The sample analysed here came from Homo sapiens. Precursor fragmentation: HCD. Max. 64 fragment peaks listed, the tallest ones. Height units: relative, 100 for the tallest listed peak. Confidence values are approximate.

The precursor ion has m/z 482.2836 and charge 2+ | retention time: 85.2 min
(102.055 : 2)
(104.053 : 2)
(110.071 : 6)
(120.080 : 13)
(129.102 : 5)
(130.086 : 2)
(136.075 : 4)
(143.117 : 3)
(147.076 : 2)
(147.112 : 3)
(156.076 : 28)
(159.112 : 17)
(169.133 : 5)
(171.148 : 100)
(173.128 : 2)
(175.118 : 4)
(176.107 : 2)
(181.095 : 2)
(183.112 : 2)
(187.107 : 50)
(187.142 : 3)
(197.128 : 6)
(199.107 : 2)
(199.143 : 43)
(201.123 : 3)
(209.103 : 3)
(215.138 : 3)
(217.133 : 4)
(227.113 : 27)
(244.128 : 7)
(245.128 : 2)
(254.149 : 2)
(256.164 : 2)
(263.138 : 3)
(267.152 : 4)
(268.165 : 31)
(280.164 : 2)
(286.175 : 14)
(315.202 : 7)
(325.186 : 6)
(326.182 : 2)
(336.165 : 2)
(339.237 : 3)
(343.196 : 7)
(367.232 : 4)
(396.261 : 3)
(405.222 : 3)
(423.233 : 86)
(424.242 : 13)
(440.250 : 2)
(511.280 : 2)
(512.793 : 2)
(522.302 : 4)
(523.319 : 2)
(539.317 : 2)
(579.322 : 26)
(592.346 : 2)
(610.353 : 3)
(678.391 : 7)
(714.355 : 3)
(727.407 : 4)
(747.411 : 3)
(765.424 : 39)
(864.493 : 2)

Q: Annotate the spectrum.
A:
mz,ion
110.071,immonium H
156.076,y1
159.112,int. VS-CO
169.133,int. VP-CO
171.148,a2
187.107,int. VS
197.128,int. VP
199.143,b2
209.103,y2-H2O
227.113,y2
244.128,int. SVG
254.149,int. GVP
256.164,int. VGV
268.165,b3-H2O
286.175,b3
326.182,y3
343.196,int. VSVG
367.232,b4-H2O
405.222,y4-H2O
423.233,y4
522.302,y5
523.319,b6-H2O
579.322,y6
678.391,y7
747.411,y8-H2O
765.424,y8
864.493,y9

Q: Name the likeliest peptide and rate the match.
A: VVSVGVPVAH (confidence 99%)

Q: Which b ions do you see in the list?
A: b2 and b3.

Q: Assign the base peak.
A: The peak at m/z 171.148 is the ion a2, which here means the first 2 residues (VV), charge 1+, minus CO.